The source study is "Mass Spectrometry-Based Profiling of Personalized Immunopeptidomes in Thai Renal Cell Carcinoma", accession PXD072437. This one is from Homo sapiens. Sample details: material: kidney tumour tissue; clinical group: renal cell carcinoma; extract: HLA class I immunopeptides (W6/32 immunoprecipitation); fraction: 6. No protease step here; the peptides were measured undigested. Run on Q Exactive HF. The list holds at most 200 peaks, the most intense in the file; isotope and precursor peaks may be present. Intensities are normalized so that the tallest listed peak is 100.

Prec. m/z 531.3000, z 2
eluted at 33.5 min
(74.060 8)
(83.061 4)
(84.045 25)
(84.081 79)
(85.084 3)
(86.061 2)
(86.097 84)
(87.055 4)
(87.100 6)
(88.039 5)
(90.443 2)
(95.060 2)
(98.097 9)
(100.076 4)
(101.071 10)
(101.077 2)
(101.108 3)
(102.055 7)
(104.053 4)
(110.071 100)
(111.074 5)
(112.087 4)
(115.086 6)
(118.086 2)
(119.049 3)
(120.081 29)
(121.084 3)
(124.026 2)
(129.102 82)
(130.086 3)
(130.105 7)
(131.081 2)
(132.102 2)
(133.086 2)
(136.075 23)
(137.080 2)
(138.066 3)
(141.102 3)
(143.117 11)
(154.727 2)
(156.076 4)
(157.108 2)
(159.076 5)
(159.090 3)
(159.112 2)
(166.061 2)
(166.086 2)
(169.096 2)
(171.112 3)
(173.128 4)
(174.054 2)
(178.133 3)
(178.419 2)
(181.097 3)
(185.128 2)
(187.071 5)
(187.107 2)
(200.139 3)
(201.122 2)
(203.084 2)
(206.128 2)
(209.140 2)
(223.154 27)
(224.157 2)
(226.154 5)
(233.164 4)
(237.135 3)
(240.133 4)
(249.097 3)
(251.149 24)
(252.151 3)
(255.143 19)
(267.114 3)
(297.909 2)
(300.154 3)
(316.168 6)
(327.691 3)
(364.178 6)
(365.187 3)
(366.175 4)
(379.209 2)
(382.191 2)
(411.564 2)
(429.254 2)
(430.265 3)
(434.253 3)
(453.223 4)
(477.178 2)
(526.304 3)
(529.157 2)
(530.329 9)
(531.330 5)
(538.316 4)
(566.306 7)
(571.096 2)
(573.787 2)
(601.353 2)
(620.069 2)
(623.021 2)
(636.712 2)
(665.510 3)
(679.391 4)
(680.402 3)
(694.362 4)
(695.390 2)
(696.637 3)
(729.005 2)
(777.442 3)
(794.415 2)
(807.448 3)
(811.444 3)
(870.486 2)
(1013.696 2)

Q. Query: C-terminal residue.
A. Valine (V).

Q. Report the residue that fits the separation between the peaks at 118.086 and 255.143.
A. Taking the difference yields 137.057, in agreement with histidine (H), residue mass 137.059.

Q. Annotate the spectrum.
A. 118.086 y1 +V, 255.143 y2 +H, 811.444 y7, 251.149 b2 +HL, 382.191 b3 +M, 453.223 b4 +A, 566.306 b5 +L, 679.391 b6 +L, 807.448 b7 +Q, 100.076 y1-H2O, 237.135 y2-H2O, 366.175 y3-NH3, 240.133 y4-NH3^2, 794.415 y7-NH3, 364.178 b3-H2O, 223.154 a2, 538.316 a5, 316.168 int. LMA, 379.209 int. LQH, 84.045 imm. Q-NH3, 86.097 imm. L/I, 101.071 imm. Q, 104.053 imm. M, 110.071 imm. H, 87.100 imm. L/I iso1, 111.074 imm. H iso1, 224.157 a2 iso1, 252.151 b2 iso1

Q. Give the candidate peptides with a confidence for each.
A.
#1 HLMALLQHV (confidence 0.99)

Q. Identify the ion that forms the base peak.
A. The ion imm. H accounts for m/z 110.071: the immonium ion of histidine.

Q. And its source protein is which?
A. Rho guanine nucleotide exchange factor 1 (ARHGEF1, Q92888), residues 58 to 66.